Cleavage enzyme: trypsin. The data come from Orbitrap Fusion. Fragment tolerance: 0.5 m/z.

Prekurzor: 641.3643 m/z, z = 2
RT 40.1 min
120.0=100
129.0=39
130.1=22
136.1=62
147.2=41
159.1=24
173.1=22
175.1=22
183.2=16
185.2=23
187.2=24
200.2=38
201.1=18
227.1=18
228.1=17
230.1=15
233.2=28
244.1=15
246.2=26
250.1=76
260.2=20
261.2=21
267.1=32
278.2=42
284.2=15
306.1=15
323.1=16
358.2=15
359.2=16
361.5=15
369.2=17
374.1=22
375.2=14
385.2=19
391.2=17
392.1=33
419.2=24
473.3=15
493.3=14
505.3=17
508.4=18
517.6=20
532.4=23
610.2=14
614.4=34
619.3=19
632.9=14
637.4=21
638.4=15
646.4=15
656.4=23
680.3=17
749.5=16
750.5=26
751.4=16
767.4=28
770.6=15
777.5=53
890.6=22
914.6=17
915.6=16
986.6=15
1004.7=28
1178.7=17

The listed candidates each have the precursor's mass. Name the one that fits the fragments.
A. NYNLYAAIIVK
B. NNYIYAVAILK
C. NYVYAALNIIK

A.

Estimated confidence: 0.99
Explained peaks: y1-H2O = 129.0, imm. Y = 136.1, y1 = 147.2, y2 = 246.2, a2 = 250.1, b2-H2O = 260.2, b2-NH3 = 261.2, b2 = 278.2, y3 = 359.2, b3-H2O = 374.1, b3 = 392.1, b4 = 505.3, y6 = 614.4, y7 = 777.5, y8 = 890.6, y9 = 1004.7